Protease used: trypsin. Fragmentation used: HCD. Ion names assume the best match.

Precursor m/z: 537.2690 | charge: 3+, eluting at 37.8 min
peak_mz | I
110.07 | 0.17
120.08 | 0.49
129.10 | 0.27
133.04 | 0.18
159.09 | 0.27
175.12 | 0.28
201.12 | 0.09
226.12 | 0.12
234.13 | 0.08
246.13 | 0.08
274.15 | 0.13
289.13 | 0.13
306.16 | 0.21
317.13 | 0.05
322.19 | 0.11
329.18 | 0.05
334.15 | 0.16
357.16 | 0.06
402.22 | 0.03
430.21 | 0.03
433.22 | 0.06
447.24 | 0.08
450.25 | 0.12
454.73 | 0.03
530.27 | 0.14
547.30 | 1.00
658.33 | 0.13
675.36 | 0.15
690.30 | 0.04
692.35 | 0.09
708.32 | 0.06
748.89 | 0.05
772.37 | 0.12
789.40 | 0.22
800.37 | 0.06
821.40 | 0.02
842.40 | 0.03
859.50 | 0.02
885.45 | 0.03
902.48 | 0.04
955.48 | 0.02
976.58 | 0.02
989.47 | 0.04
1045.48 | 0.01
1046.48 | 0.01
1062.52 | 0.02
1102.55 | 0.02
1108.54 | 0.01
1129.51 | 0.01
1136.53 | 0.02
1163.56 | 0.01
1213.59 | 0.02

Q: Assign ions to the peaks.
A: 120.08 is imm(F), 133.04 is imm(C(cam)), 159.09 is imm(W), 175.12 is y1, 226.12 is internal QP, 274.15 is y4++, 306.16 is a2, 322.19 is y2, 334.15 is b2, 433.22 is y3-NH3, 447.24 is b3, 450.25 is y3, 530.27 is b4-H2O, 547.30 is y4, 658.33 is y5-NH3, 675.36 is y5, 690.30 is b5-H2O, 708.32 is b5, 772.37 is y6-NH3, 789.40 is y6, 821.40 is b6, 885.45 is y7-NH3, 902.48 is y7, 1045.48 is b8-H2O, 1046.48 is b8-NH3, 1062.52 is y8, 1163.56 is y9

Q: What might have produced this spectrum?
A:
1) WFLTC(+57.02)INQPQFR (0.99)

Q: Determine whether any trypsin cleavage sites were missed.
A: None present.